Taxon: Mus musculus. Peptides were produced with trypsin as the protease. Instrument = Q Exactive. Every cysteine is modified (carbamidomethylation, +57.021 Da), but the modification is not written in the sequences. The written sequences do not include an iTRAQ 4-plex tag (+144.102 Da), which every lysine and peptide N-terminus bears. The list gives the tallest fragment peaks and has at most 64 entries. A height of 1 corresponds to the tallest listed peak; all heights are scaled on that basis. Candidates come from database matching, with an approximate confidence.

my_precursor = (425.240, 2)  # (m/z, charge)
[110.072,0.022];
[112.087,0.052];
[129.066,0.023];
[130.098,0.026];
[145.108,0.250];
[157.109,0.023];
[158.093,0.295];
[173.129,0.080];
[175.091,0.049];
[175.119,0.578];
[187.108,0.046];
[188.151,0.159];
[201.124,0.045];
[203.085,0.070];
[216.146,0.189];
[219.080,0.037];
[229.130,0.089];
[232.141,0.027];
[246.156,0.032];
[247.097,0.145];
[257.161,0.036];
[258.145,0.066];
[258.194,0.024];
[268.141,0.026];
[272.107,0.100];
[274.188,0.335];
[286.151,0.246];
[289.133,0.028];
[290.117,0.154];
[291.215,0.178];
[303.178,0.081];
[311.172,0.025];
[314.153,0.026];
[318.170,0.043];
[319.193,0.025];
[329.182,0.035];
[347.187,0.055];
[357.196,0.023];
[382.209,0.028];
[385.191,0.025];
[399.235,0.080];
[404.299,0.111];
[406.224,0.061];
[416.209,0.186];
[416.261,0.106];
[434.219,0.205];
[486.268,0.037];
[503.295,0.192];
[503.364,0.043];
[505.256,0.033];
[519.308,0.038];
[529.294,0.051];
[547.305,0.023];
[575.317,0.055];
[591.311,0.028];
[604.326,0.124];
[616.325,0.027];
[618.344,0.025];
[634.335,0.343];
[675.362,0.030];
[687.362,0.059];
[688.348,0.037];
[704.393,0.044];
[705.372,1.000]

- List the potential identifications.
  - AMSIGAR [0.99]

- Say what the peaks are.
  175.119 → y1
246.156 → y2
303.178 → y3
416.261 → y4
503.295 → y5
634.335 → y6
216.146 → b1
347.187 → b2
434.219 → b3
547.305 → b4
604.326 → b5
675.362 → b6
157.109 → y1-18
158.093 → y1-17
229.130 → y2-17
286.151 → y3-17
399.235 → y4-17
486.268 → y5-17
616.325 → y6-18
416.209 → b3-18
529.294 → b4-18
188.151 → a1
319.193 → a2
406.224 → a3
519.308 → a4
129.066 → int(GA)
173.129 → int(SI-28)
201.124 → int(SI)
219.080 → int(MS)
258.145 → int(SIG)
329.182 → int(SIGA)
112.087 → R-17 immonium
145.108 → tag ion

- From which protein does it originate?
  Proteasome subunit alpha type-1 (Psma1, Q9R1P4), residues 158 to 164.